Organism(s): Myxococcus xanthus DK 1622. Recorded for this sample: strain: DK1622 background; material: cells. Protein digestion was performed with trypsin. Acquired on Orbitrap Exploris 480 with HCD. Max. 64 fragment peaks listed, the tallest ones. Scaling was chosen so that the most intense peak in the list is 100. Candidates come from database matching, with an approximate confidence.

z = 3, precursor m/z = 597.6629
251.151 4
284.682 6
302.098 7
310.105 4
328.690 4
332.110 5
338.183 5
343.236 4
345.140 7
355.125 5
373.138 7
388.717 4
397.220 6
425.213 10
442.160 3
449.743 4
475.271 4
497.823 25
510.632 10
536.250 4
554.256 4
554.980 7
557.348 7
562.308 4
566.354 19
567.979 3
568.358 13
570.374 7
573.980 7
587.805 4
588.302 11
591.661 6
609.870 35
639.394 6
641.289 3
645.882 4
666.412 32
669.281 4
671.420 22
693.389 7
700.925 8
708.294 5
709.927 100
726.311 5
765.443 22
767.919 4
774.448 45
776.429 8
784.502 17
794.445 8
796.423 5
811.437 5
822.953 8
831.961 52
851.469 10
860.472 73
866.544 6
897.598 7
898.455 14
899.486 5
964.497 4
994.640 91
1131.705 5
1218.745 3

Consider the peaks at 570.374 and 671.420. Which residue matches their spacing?
gap=101.046; residue=threonine (T); residue mass=101.048

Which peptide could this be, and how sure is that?
AGDESLSHPLLTARPVK (99%)

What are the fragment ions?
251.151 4 unassigned
284.682 6 unassigned
302.098 7 int(GDE)
310.105 4 unassigned
328.690 4 unassigned
332.110 5 int(DES)
338.183 5 int(LSH)
343.236 4 y(3)
345.140 7 a(4)
355.125 5 b(4)-H2O
373.138 7 b(4)
388.717 4 unassigned
397.220 6 unassigned
425.213 10 int(SLSH)
442.160 3 b(5)-H2O
449.743 4 unassigned
475.271 4 unassigned
497.823 25 y(9)++
510.632 10 unassigned
536.250 4 unassigned
554.256 4 unassigned
554.980 7 y(15)+++
557.348 7 y(10)-H2O++
562.308 4 unassigned
566.354 19 y(10)++
567.979 3 unassigned
568.358 13 unassigned
570.374 7 y(5)
573.980 7 unassigned
587.805 4 unassigned
588.302 11 unassigned
591.661 6 parent-H2O+++
609.870 35 y(11)++
639.394 6 unassigned
641.289 3 unassigned
645.882 4 unassigned
666.412 32 y(12)++
669.281 4 unassigned
671.420 22 y(6)
693.389 7 unassigned
700.925 8 y(13)-H2O++
708.294 5 unassigned
709.927 100 y(13)++
726.311 5 unassigned
765.443 22 y(14)-H2O++
767.919 4 unassigned
774.448 45 y(14)++
776.429 8 unassigned
784.502 17 y(7)
794.445 8 unassigned
796.423 5 unassigned
811.437 5 unassigned
822.953 8 unassigned
831.961 52 y(15)++
851.469 10 y(16)-H2O++
860.472 73 y(16)++
866.544 6 unassigned
897.598 7 y(8)
898.455 14 unassigned
899.486 5 unassigned
964.497 4 unassigned
994.640 91 y(9)
1131.705 5 y(10)
1218.745 3 y(11)